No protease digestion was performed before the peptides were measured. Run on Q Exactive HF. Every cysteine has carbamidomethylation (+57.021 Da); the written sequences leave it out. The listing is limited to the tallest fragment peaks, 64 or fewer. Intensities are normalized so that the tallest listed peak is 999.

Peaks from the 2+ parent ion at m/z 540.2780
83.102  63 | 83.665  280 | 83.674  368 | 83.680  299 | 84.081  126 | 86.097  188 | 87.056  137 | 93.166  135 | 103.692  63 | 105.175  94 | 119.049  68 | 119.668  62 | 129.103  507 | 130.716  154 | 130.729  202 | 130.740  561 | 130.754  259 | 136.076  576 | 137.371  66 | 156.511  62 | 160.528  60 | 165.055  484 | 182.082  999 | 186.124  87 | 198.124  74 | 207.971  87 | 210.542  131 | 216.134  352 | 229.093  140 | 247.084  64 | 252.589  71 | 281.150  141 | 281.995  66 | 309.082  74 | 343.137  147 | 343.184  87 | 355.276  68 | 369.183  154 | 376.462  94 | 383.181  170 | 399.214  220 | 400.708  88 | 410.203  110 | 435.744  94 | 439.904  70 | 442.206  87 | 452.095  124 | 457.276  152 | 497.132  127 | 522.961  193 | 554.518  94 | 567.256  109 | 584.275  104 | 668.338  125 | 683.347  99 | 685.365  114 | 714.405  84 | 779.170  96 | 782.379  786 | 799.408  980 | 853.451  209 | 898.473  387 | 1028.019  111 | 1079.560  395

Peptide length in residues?
It has 9 residues.

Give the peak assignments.
84.081 [imm. K-17], 86.097 [imm. L/I], 87.056 [imm. N], 136.076 [imm. Y], 182.082 [y1], 198.124 [b2-18], 216.134 [b2], 281.150 [y2], 343.137 [NNN internal], 343.184 [b6^2], 442.206 [NNNV internal], 457.276 [b4], 668.338 [b6-17], 685.365 [b6], 782.379 [b7-17], 799.408 [b7], 898.473 [b8]

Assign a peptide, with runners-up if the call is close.
SKLQNNNVY
Reliability: 99%

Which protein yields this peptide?
AP-2 complex subunit beta (AP2B1, P63010), residues 866 to 874.